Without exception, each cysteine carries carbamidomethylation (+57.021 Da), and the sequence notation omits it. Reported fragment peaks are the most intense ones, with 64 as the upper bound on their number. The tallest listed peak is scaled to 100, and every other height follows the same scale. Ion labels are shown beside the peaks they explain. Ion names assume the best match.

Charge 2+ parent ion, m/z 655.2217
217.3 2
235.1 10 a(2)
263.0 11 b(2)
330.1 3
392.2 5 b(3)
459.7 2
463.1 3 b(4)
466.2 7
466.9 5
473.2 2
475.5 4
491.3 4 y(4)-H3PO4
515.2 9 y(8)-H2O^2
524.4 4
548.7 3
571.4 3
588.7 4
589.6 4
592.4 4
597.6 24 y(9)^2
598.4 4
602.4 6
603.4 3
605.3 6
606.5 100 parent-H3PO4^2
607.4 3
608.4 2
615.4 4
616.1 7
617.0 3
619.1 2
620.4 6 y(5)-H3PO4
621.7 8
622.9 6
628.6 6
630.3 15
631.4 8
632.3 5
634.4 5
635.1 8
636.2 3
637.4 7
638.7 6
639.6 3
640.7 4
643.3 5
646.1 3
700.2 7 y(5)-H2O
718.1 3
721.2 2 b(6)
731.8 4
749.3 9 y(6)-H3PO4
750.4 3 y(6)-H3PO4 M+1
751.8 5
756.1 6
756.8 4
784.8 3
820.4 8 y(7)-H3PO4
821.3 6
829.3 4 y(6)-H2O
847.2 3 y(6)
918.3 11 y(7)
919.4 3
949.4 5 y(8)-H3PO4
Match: DFEAEEES(+79.97)HH
Reliability: 99%
Modifications: phosphorylation on S8
Chemical formula: C51H69N14O25P
Calculated mass: 1308.4296 Da
Mass error: -0.6 ppm
Backbone bonds with an ion: 5 of 9
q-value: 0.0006
Order taken from the database: E7-H10

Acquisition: Sample species: Arabidopsis thaliana. enzyme=trypsin. Mass spectrometer used: LTQ Orbitrap. Fragment masses are of low resolution, good to about 0.5 m/z.